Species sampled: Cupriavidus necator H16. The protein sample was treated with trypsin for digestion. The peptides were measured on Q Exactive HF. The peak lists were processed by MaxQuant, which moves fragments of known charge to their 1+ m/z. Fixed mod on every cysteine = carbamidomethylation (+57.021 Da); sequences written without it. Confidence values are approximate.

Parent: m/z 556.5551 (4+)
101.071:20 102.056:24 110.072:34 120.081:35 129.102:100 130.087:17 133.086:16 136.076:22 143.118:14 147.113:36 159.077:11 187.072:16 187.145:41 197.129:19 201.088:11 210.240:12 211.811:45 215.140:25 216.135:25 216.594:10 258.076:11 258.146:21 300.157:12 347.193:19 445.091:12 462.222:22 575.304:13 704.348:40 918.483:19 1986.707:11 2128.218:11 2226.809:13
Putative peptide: SKVQLHTNQGVITIELDAEK (high)
Mods: none | Calculated monoisotopic mass: 2222.1907 Da | Source protein: Peptidyl-prolyl cis-trans isomerase (ppiB, Q0KCB2) | Position in protein: 2-21 | Protein's organism: Cupriavidus necator | Observed mass: 2222.191 Da | Residues whose order the peaks leave open: S1-K2, V3-I12, T13-I14, A18-E19
Fragment ions:
101.07: Q immonium
102.06: E immonium
110.07: H immonium
129.10: y1-H2O
130.09: y1-NH3
147.11: y1
216.14: b2
258.15: y2-H2O
300.16: int LDA
347.19: y3
462.22: y4
575.30: y5
704.35: y6
918.48: y8